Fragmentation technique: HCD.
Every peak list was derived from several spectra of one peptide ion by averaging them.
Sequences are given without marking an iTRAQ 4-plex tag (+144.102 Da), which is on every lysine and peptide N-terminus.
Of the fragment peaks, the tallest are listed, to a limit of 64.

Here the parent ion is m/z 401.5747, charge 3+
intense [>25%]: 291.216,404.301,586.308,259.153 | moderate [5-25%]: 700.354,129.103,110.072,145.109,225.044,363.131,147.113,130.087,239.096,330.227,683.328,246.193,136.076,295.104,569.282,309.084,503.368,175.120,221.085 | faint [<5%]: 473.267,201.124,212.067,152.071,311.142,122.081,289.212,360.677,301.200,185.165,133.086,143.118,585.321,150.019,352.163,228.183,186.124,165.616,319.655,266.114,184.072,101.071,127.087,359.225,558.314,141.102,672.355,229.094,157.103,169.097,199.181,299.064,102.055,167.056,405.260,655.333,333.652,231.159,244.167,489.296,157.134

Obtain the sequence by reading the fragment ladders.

Converting the precursor at m/z 401.5747 (3+) to neutral mass gives 1201.702 Da.

y ladder (C-terminus first), start = water + proton (19.018):
y1 291.216: +272.198 = K(+144.10)
y2 404.301: +113.085 = L/I
y3 503.368: +99.067 = V
Mass difference, last y ion to MH+: 699.34 = a stretch that the mass alone does not identify

b ions, from the N-terminus, starting at a proton (1.007):
b1 259.153: +258.146 = N with the terminal +144.10
b? 586.308: +327.155 = a stretch that the mass alone does not identify
b? 700.354: +114.046 = N
Mass difference, last b ion to MH+ minus H2O: 484.34 = a stretch that the mass alone does not identify

From these steps alone: N<gap 327.155>NVLK. I and L are not distinguished.

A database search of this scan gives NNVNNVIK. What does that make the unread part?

The gap of 327.155 is NVN, calculated 327.154.
Peptide mass: 1201.702 Da (calculated).

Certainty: confident
Matched peaks:
291.22,y1
404.30,y2
503.37,y3
259.15,b1
586.31,b4
700.35,b5
569.28,b4-NH3
683.33,b5-NH3
231.16,a1
558.31,a4
672.36,a5
229.09,int(NN)
145.11,cleaved tag